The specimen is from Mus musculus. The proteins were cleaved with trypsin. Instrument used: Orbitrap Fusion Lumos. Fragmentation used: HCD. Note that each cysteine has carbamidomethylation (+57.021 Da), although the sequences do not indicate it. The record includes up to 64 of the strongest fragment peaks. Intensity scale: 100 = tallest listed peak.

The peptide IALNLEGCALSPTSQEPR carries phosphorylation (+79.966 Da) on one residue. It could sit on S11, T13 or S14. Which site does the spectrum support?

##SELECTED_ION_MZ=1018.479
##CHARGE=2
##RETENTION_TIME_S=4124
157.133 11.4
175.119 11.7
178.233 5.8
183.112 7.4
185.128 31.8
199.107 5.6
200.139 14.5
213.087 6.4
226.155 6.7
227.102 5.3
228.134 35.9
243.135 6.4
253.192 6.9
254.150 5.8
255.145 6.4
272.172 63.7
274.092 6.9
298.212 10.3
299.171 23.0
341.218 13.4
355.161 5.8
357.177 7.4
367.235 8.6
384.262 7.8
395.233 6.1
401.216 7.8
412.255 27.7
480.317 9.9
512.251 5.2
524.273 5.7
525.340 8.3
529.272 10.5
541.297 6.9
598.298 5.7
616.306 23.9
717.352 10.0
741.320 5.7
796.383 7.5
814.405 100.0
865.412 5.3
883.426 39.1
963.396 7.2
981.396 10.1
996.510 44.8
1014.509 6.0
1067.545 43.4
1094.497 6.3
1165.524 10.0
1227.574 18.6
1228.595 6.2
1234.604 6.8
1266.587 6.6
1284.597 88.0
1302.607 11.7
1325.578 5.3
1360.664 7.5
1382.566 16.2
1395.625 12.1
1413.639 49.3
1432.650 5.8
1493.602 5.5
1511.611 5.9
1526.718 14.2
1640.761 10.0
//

y6 at 717.352 and y7 at 814.405: consistent with S11, not with T13. ion(s): y5 at 616.306, y6 at 717.352 and y7 at 814.405 | fits: S11 | does not fit: S14. Modification site S11, peptide IALNLEGCALS[Phospho]PTSQEPR.

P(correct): 99%
Peak labels: a2 (157.133); y1 (175.119); b2 (185.128); internal-PT (199.107); internal-LN-28 (200.139); internal-EP (227.102); internal-LN (228.134); internal-LE (243.135); y2-17 (255.145); y2 (272.172); b3 (298.212); internal-ALN (299.171); internal-LNL (341.218); internal-QEP (355.161); internal-NLE (357.177); a4 (384.262); b4-17 (395.233); y3 (401.216); b4 (412.255); y4-17 (512.251); b5 (525.340); y4 (529.272); y5-18 (598.298); y5 (616.306); y6 (717.352); y7 (814.405); y8-98 (883.426); y8-18 (963.396); y8 (981.396); y9-98 (996.510); y10-98 (1067.545); y9 (1094.497); y10 (1165.524); y11-98 (1227.574); y12-98 (1284.597); y12 (1382.566); y13-98 (1413.639); y13-18 (1493.602); y13 (1511.611); y14-98 (1526.718); y15-98 (1640.761)